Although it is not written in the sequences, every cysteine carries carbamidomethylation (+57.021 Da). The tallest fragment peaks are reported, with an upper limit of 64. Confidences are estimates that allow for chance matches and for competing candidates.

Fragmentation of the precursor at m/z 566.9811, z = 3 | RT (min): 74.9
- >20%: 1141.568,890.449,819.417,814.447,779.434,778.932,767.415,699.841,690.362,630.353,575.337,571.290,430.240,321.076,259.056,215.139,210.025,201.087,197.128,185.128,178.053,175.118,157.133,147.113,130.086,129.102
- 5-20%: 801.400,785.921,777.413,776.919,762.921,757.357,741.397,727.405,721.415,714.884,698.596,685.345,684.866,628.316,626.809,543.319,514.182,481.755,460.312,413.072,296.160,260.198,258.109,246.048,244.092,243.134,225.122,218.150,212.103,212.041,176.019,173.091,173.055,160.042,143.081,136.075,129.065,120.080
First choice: AADMLSGPRRAEILAK
Certainty: 0.90
PTMs: none
Elemental formula: C72H127N23O22S
Mass error: -1.9 ppm
Intensity explained: 24%
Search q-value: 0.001
Residues the ladder does not order: M4-E12
What each peak is: 129.102: y1-H2O, 779.434: y14++ iso1, 778.932: y14++, 147.113: y1, 130.086: y1-NH3, 814.447: y15++, 721.415: y13++, 741.397: b14++, 143.081: b2, 776.919: b15++, 628.316: b12++, 684.866: b13++, 218.150: y2, 258.109: b3

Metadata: The study covers Homo sapiens and Mus musculus. Proteins were digested with trypsin. MS instrument: Q Exactive.